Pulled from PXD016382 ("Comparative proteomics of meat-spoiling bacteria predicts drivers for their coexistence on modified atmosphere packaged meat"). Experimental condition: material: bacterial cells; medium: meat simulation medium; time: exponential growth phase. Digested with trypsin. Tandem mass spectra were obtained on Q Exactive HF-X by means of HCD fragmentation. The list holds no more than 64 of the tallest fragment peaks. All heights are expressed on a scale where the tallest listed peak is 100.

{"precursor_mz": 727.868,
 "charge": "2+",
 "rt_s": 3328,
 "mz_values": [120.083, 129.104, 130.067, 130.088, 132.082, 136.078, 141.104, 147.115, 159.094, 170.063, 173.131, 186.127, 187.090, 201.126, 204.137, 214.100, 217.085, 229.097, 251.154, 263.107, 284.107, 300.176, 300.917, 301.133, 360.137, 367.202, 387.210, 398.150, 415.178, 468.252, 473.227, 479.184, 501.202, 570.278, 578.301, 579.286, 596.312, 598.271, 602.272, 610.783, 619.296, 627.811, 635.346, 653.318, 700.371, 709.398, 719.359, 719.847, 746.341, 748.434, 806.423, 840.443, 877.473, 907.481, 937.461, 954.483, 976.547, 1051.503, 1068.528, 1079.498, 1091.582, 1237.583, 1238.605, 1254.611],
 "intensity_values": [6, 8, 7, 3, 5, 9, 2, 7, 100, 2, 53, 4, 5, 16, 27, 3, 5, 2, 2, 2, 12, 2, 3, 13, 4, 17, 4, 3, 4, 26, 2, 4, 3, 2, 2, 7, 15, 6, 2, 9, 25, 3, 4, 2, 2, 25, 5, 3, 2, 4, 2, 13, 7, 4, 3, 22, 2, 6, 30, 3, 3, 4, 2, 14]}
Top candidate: SLWNNMLQTYGK
P(correct): 99%
PTMs: none; Elemental formula: C65H99N17O19S; Share of listed intensity explained: 80%; Backbone bonds with an ion: 10 of 11; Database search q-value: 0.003; Residues whose order the peaks leave open: S1-L2
Identified fragments:
m/z 129.104: y_1-H2O
m/z 130.088: y_1-NH3
m/z 136.078: Imm-Y
m/z 147.115: y_1
m/z 159.094: Imm-W
m/z 173.131: a_2
m/z 186.127: y_2-H2O
m/z 201.126: b_2
m/z 204.137: y_2
m/z 229.097: int(NN)
m/z 300.176: int(LW)
m/z 301.133: int(WN)
m/z 360.137: int(NNM)
m/z 367.202: y_3
m/z 387.210: b_3
m/z 415.178: int(WNN)
m/z 468.252: y_4
m/z 473.227: int(NNML)
m/z 578.301: y_5-H2O
m/z 579.286: y_5-NH3
m/z 596.312: y_5
m/z 598.271: b_5-NH3
m/z 619.296: y_10-NH3 2+
m/z 627.811: y_10 2+
m/z 709.398: y_6
m/z 719.359: precursor-NH3 2+
m/z 746.341: b_6
m/z 840.443: y_7
m/z 937.461: y_8-NH3
m/z 954.483: y_8
m/z 1051.503: y_9-NH3
m/z 1068.528: y_9
m/z 1237.583: y_10-NH3
m/z 1254.611: y_10
Likely co-fragmented peptide: TDFDVELTSAGTAK [z=2] - b_2 217.085, b_4 479.184, y_7 635.346, y_8 748.434, y_9 877.473, y_10 976.547, b_10 1079.498